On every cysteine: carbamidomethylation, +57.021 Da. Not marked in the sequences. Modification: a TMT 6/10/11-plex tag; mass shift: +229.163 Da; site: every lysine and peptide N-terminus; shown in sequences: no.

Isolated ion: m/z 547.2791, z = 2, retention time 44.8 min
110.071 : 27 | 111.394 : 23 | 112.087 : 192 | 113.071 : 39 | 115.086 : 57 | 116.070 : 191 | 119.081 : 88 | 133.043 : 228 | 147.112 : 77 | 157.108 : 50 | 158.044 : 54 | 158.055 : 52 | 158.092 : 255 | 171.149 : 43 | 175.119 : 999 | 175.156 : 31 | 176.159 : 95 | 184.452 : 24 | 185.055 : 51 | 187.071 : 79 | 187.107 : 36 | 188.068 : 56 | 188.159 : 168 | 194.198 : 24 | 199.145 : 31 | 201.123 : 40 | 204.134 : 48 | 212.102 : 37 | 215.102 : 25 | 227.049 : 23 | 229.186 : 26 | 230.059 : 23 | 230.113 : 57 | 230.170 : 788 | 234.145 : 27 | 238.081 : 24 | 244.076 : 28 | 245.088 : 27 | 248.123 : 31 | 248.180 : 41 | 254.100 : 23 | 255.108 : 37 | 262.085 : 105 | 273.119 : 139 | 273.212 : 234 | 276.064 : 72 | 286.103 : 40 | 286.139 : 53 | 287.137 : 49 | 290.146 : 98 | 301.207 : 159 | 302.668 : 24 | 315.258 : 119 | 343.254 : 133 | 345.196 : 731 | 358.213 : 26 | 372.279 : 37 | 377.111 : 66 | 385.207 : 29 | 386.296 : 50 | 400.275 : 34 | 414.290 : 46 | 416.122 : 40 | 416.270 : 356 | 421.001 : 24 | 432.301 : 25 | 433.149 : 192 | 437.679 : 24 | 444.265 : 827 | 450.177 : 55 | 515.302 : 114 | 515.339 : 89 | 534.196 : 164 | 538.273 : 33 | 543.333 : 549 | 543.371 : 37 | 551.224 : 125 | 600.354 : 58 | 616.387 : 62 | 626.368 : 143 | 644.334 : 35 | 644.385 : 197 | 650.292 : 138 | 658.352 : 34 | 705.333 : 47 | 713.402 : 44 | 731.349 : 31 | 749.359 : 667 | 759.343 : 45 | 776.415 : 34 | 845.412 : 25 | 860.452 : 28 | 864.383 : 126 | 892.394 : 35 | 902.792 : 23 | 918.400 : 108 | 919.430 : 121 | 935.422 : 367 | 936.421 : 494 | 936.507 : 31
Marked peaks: y1 (175.119) | y2 (290.146) | y3 (450.177) | y4 (551.224) | y5 (650.292) | y6 (749.359) | b1 (345.196) | b2 (444.265) | b3 (543.333) | b4 (644.385) | b6 (919.430) | y1-H2O (157.108) | y1-NH3 (158.092) | y2-NH3 (273.119) | y3-NH3 (433.149) | y4-NH3 (534.196) | y6-H2O (731.349) | b4-H2O (626.368) | a2 (416.270) | a3 (515.339) | a4 (616.387) | precursor-H2O²⁺ (538.273) | int(VV-CO) (171.149) | int(VV) (199.145) | int(VT) (201.123) | int(TC-H2O) (244.076) | int(TC) (262.085) | int(CD) (276.064) | int(TCD) (377.111) | R-NH3 immonium (112.087) | C(cam) immonium (133.043) | tag ion (230.170)
Peptide call: DVVTCDR
Confidence in the match: 0.99
Modified residues: only the fixed ones | Elemental formula: C41[13C]4H77N12[15N]O16S | Calculated mass: 1092.5436 Da | Precursor error: -0.0 ppm | Explained intensity: 63% | Protein match: E3 ubiquitin-protein ligase RNF213 (RNF213, Q63HN8) | Location: 4566-4572 | Taxon: Homo sapiens | Precursor neutral mass: 1092.544 Da | Residues whose order the peaks leave open: none

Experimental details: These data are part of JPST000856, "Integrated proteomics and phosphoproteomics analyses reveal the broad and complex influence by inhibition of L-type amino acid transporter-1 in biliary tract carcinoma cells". Organism(s): Homo sapiens. Experimental condition: strain: KKU-100; material: biliary tract cancer cells; extract: whole proteome. The peptides come from proteins digested with trypsin. Instrument | Q Exactive.